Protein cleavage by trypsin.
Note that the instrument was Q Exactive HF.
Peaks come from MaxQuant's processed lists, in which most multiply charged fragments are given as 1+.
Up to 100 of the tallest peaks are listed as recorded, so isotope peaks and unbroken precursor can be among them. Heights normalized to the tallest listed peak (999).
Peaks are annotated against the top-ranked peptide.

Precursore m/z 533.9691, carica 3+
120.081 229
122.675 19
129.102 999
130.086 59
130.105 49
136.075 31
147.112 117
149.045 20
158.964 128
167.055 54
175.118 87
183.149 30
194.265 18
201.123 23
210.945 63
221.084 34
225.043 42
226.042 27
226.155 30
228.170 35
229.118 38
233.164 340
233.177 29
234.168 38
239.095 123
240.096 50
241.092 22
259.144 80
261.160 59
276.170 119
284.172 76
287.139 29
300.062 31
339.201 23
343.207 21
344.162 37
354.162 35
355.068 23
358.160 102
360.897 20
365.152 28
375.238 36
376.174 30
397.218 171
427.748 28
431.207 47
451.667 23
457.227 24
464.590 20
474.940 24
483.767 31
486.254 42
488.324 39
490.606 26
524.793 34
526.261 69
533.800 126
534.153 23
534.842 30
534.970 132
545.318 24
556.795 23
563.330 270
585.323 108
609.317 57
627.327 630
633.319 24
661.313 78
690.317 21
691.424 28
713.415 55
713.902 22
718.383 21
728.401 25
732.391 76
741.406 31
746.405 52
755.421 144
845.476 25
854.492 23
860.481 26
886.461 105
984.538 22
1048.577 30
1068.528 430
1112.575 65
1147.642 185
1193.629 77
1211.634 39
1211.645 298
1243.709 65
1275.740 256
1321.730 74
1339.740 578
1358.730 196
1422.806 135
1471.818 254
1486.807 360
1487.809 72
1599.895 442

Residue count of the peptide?
Residue count: 13.

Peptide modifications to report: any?
Modified: yes (oxidation on M11).

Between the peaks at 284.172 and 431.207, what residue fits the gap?
The distance between the peaks is 147.035, which fits the residue mass of methionine (M) with oxidation, 147.035.

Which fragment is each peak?
y1-H2O 129.102; y5 627.327; y11 1339.740; parent 1599.895; y12 1486.807; a2 233.164; y10 1211.645; y5-CH4SO 563.330; y11-CH4SO 1275.740; immonium F 120.081; y10-CH4SO 1147.642; y6 755.421; y12-CH4SO 1422.806; y1 147.112; int(VEE) 358.160; y10-H2O 1193.629; y2 284.172; y11-H2O 1321.730; y12 isotope 1487.809; y9 1112.575; y1-NH3 130.086; b2 261.160; b6 746.405; y1-H2O isotope 130.105; y3 431.207; int(KVEE) 486.254; b4 488.324; a2 isotope 234.168; int(PVM(+15.99)) 344.162; int(FKV) 375.238; y9-CH4SO 2+ 524.793; y9-CH4SO 1048.577; y7 2+ 427.748; y6-CH4SO 691.424; b6-H2O 728.401; b7 845.476; int(VEEV) 457.227; y9 2+ 556.795; y7 854.492

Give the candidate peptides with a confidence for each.
IFKVEEVKPVM(+15.99)HK, confident

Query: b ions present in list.
b2, b4, b6 and b7.

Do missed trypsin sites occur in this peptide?
Missed cleavage count: 1; located after K3.